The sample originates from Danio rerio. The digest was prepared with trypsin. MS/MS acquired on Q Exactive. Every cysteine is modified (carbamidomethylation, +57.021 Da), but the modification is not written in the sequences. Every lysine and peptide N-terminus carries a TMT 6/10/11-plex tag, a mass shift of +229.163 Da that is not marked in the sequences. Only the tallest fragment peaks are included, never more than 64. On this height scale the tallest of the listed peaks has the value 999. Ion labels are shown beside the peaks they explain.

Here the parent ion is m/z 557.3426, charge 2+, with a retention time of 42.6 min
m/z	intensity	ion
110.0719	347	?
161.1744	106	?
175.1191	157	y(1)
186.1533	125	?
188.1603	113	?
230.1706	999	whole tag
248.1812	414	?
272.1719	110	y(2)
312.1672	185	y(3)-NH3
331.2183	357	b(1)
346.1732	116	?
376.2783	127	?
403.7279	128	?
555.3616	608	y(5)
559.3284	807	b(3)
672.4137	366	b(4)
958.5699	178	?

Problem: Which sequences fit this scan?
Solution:
#1 TLDLLGPR (confident)

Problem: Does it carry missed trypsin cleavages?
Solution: There are none.